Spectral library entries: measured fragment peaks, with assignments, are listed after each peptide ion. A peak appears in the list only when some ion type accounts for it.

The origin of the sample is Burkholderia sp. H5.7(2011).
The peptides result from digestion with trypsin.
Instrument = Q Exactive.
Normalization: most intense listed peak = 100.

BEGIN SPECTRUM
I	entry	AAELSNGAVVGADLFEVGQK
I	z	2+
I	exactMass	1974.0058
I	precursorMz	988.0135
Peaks
{143.082, 30} = b2
{147.114, 14} = y1
{201.087, 5} = internal-AE
{272.124, 59} = b3
{315.167, 6} = y3-NH3
{330.141, 5} = internal-SNGA
{332.191, 38} = y3
{385.210, 7} = b4
{431.261, 31} = y4
{560.300, 9} = y5
{626.282, 19} = b7-NH3
{696.332, 7} = b8-H2O
{697.328, 18} = b8-NH3
{707.374, 20} = y6
{714.343, 11} = b8
{796.383, 7} = b9-NH3
{813.400, 7} = b9
{820.453, 17} = y7
{935.486, 21} = y8
{979.496, 8} = p-NH3++
{1006.521, 10} = y9
{1046.500, 6} = y10-NH3
{1063.546, 100} = y10
{1162.615, 85} = y11
{1261.687, 26} = y12
{1332.715, 7} = y13
{1389.720, 19} = y14
{1503.771, 9} = y15
{1590.807, 24} = y16
END SPECTRUM
Match confidence: 0.99

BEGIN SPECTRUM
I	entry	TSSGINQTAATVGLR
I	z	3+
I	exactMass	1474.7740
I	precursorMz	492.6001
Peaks
{115.087, 6} = internal-AA-CO
{143.082, 24} = internal-AA
{143.118, 14} = internal-GI-CO
{145.061, 8} = internal-SG
{145.097, 10} = internal-TA-CO
{158.093, 11} = y1-NH3
{161.092, 61} = a2
{171.077, 14} = b2-H2O
{171.113, 8} = internal-GI
{173.093, 10} = internal-TA
{173.129, 15} = internal-TV-CO
{175.119, 41} = y1
{189.087, 48} = b2
{201.123, 6} = internal-TV
{226.119, 4} = internal-TAA-H2O
{228.135, 4} = internal-IN
{243.109, 17} = internal-NQ
{244.130, 4} = internal-TAA
{258.108, 7} = b3-H2O
{258.145, 10} = internal-SGI
{271.177, 5} = y2-NH3
{288.204, 5} = y2
{315.131, 13} = b4-H2O
{328.200, 12} = y3-NH3
{333.140, 16} = b4
{345.176, 5} = internal-SSGI
{345.225, 60} = y3
{372.189, 9} = internal-SGIN
{418.231, 13} = a5
{427.266, 4} = y4-NH3
{428.212, 8} = b5-H2O
{444.295, 37} = y4
{446.225, 16} = b5
{545.342, 55} = y5
{560.268, 6} = b6
{598.369, 10} = y6-H2O
{616.379, 100} = y6
{669.409, 9} = y7-H2O
{671.307, 5} = b7-NH3
{687.418, 76} = y7
{770.455, 9} = y8-H2O
{788.466, 27} = y8
END SPECTRUM
Match confidence: 0.99

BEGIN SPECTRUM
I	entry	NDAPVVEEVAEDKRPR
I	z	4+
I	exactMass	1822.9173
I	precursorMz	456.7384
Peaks
{141.103, 2} = internal-AP-CO
{157.109, 3} = y1-H2O
{169.098, 6} = internal-AP
{169.134, 38} = internal-PV-CO
{175.119, 7} = y1
{197.129, 28} = internal-PV
{201.088, 3} = internal-AE
{201.123, 10} = internal-VE-CO
{202.082, 7} = a2
{213.050, 5} = b2-NH3
{229.119, 11} = internal-VE
{230.077, 32} = b2
{241.081, 8} = internal-EE-H2O
{259.094, 10} = internal-EE
{268.167, 5} = internal-APV
{270.174, 2} = y4-NH3++
{272.171, 18} = y2
{278.688, 96} = y4++
{284.088, 3} = b3-NH3
{284.124, 2} = internal-DAP
{291.163, 2} = y7+++
{296.198, 13} = internal-PVV
{301.114, 48} = b3
{316.113, 3} = internal-AED
{324.187, 2} = y8+++
{327.689, 2} = y5-NH3++
{336.202, 14} = y5++
{340.152, 6} = internal-VEE-H2O
{358.161, 7} = internal-VEE
{381.139, 2} = b4-NH3
{392.208, 2} = y6-NH3++
{398.167, 29} = b4
{400.722, 16} = y6++
{425.241, 9} = internal-PVVE
{427.232, 2} = y7-H2O++
{427.726, 9} = y7-NH3++
{428.277, 2} = y3
{436.242, 95} = y7++
{469.241, 6} = a5
{476.769, 3} = y8-H2O++
{477.264, 5} = y8-NH3++
{480.210, 3} = b5-NH3
{485.776, 73} = y8++
{497.235, 25} = b5
{508.612, 21} = y13+++
{532.289, 3} = y14+++
{539.341, 3} = y4-NH3
{541.292, 20} = y9-H2O++
{550.298, 81} = y9++
{554.280, 8} = internal-PVVEE
{556.371, 27} = y4
{579.279, 2} = b6-NH3
{596.304, 7} = b6
{605.814, 39} = y10-H2O++
{614.818, 100} = y10++
{654.375, 2} = y5-NH3
{655.350, 5} = y11-H2O++
{664.353, 72} = y11++
{705.368, 3} = y12-NH3++
{713.886, 24} = y12++
{762.411, 7} = y13++
{783.409, 2} = y6-NH3
{800.439, 2} = y6
{871.477, 3} = y7
END SPECTRUM
Match confidence: 0.99